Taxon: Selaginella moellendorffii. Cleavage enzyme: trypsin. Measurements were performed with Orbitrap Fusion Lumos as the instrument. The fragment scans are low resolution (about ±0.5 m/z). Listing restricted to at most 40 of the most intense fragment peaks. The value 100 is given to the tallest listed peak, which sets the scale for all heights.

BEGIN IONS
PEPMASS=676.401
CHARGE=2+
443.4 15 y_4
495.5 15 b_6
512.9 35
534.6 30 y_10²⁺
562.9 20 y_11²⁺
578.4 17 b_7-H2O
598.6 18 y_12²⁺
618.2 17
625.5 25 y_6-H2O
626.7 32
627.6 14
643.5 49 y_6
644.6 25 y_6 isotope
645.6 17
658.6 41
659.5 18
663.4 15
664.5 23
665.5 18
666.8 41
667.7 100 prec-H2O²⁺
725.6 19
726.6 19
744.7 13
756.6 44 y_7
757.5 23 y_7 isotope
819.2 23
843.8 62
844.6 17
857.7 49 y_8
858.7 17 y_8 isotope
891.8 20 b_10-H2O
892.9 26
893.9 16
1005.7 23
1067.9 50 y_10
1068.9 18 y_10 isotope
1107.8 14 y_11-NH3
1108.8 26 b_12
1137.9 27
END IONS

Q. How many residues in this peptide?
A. The peptide has 14 residues.

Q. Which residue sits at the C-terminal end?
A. Lysine (K)

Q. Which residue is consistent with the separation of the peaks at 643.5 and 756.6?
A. The distance between the peaks is 113.1, which fits the residue mass of leucine or isoleucine (L/I), 113.1.

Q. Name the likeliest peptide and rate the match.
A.
1. VGAGPLTITVAQPK (confidence 99%)

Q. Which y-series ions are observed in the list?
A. y4, y6, y7, y8, y10, y11 and y12.

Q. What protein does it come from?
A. Tyrosinase copper-binding domain-containing protein (SELMODRAFT_178277, D8SB51), residues 464 to 477; the same sequence is also encoded elsewhere (other genes: 3).

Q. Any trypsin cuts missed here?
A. No site was missed.